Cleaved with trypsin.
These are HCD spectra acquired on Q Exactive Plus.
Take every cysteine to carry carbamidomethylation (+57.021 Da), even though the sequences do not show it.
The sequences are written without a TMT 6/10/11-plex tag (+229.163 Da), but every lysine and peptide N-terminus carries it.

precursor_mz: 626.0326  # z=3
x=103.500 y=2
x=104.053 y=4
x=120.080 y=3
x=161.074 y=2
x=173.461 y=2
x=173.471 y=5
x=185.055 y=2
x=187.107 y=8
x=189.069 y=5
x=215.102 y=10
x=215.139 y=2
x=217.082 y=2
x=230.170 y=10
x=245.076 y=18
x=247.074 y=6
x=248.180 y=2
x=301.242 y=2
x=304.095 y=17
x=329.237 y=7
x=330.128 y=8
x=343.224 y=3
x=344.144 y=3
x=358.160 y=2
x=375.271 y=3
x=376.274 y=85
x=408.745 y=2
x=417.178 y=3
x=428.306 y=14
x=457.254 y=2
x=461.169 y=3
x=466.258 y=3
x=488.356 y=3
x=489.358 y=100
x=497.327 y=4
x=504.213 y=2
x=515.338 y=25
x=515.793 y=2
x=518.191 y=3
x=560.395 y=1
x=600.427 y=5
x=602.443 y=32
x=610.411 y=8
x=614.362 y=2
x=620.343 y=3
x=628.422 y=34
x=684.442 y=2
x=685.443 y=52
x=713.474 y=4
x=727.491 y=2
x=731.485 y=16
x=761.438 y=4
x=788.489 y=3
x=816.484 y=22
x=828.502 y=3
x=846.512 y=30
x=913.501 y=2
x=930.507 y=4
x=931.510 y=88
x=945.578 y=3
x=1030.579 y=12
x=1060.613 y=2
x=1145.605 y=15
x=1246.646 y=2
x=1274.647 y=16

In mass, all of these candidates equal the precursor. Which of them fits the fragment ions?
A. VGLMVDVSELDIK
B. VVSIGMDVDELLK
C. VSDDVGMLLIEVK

VVSIGMDVDELLK (B).

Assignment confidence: 99%
Explained peaks: {"imm M": 104.053, "GM-CO internal": 161.074, "VS internal": 187.107, "GM internal": 189.069, "DV internal": 215.102, "DE-CO internal": 217.082, "intact tag": 230.170, "DE internal": 245.076, "MD internal": 247.074, "a1": 301.242, "GMD internal": 304.095, "b1": 329.237, "DVD internal": 330.128, "VDE internal": 344.144, "DEL internal": 358.160, "y1": 376.274, "IGMD internal": 417.178, "b2": 428.306, "MDVD internal": 461.169, "y2": 489.358, "b3-H2O": 497.327, "b3": 515.338, "a4": 600.427, "y3": 602.443, "b4-H2O": 610.411, "b4": 628.422, "b5": 685.443, "y4-H2O": 713.474, "y4": 731.485, "a6": 788.489, "b6": 816.484, "y5-H2O": 828.502, "y5": 846.512, "b7-H2O": 913.501, "b7": 931.510, "y6": 945.578, "b8": 1030.579, "y7": 1060.613, "b9": 1145.605, "a10": 1246.646, "b10": 1274.647}